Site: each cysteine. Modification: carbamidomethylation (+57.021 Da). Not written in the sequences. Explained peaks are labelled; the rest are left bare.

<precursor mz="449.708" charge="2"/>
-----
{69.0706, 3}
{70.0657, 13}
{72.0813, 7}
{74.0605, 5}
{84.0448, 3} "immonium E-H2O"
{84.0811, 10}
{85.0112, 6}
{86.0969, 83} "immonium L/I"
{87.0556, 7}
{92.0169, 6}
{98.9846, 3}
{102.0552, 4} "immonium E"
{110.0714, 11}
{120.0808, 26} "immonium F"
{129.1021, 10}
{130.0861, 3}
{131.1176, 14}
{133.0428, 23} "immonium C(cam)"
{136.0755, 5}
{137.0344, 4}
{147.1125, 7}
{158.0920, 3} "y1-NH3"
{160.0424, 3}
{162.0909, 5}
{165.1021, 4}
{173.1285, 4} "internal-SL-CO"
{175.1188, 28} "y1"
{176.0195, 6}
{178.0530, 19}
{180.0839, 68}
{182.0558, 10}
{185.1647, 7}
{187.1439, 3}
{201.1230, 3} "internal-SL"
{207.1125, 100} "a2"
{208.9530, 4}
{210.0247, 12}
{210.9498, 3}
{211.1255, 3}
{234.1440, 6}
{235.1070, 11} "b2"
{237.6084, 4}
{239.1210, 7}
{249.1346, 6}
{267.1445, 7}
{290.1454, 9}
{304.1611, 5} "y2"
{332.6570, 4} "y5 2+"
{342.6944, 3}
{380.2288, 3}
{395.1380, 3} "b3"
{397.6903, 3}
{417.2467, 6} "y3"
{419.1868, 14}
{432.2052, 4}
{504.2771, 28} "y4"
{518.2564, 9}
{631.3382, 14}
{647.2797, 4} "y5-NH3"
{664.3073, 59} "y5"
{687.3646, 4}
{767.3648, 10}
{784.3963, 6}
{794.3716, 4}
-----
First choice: SFCSLER
Match confidence: 95%
Modifications: only the fixed ones
Chemical formula: C37H59N11O13S
Share of listed intensity explained: 52%
Backbone bonds with an ion: 5 of 6
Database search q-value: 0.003
Protein: GEO10744p1 (Ilp8, Q4V5V6)
Protein positions: 27-33
Observed mass: 897.401 Da
Peptide ends: one end was not made by the enzyme

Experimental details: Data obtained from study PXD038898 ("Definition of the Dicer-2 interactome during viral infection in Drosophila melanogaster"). Species of origin: Drosophila melanogaster. Whole flies lysed, anti-GFP immunoprecipitation (uMACS), methanol/ammonium acetate precipitation, reduction-alkylation, trypsin digestion; nanoLC C18 reversed-phase, Q Exactive Plus, positive mode DDA, HCD; spectral counting. Conditions of this sample: material: whole adult flies; extract: anti-GFP immunoprecipitate. The sample was digested using trypsin.